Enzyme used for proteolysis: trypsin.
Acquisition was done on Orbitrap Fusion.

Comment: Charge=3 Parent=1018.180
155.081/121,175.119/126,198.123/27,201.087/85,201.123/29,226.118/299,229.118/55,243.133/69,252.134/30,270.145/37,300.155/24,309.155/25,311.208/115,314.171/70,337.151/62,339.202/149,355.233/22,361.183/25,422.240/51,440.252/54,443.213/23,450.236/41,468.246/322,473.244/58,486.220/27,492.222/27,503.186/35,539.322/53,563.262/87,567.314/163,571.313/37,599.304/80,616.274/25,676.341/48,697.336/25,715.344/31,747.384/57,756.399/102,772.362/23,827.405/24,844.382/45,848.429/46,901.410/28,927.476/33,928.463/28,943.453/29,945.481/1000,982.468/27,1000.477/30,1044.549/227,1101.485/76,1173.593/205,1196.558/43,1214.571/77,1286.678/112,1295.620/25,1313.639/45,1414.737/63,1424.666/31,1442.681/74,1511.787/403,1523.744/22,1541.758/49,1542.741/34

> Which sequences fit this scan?
- AEIEGVGGSWDLVEVPGALEVPTAIAMADR - near certain, 99%

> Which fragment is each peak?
{"y9": 945.48, "y15": 1511.79, "int PGALE": 468.25, "int PGA": 226.12, "y10": 1044.55, "y11": 1173.59, "int PGALEV": 567.31, "int PGAL": 339.20, "y1": 175.12, "int PG": 155.08, "y12": 1286.68, "y15^2": 756.40, "y5": 563.26, "b2": 201.09, "b6": 599.30, "b12": 1214.57, "b11": 1101.49, "b14": 1442.68, "b3": 314.17, "int EI": 243.13, "y14": 1414.74, "y9^2": 473.24, "y7": 747.38, "int DL": 229.12, "b15": 1541.76, "y6": 676.34, "y8": 848.43, "b13": 1313.64, "b12-H2O": 1196.56, "int PTA": 270.15, "y9-H2O": 927.48, "b14-H2O": 1424.67, "int PTA-H2O": 252.13, "int DL-CO": 201.12, "y9-NH3": 928.46, "y4": 492.22, "y3": 361.18, "b13-H2O": 1295.62, "int IEG": 300.16, "b4": 443.21, "b15-H2O": 1523.74}

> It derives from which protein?
6,7-dimethyl-8-ribityllumazine synthase (ribH-2, Q5LSK5, Ruegeria pomeroyi), residues 42 to 71.

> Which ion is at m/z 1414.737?
What appears at m/z 1414.737 is y14, namely the last 14 residues (GALEVPTAIAMADR), charge 1+.